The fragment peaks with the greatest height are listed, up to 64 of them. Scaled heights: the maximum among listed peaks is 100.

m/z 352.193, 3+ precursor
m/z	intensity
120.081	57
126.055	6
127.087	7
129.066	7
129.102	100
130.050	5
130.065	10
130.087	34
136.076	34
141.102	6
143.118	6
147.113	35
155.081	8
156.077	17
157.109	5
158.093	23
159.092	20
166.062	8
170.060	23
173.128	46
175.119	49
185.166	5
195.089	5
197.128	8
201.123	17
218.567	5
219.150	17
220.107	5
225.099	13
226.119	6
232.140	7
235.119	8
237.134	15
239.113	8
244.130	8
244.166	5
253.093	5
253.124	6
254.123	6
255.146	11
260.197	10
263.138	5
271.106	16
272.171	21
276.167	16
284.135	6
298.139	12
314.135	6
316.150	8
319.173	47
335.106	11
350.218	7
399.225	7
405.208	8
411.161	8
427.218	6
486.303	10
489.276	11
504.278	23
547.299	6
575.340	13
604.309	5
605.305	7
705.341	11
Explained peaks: y1 175.12, y3 319.17, y5 489.28, y6 604.31, y7 705.34, b3 350.22, y1-H2O 157.11, y1-NH3 158.09, b6-H2O 605.31, a2 185.17
Assignment: IVHTDGIGSR
Confidence: 0.98
PTMs: none | Elemental formula: C44H75N15O15 | Monoisotopic mass: 1053.5567 Da | Cleavages seen: 5 of 9 | Stretches of unproven order: I1-H3, G6-I7, G8-S9

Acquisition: Sample conditions: material: conidial surface peptides (trypsin shaving); medium: potato dextrose agar. The peptides come from proteins digested with trypsin. Instrument = Q Exactive HF.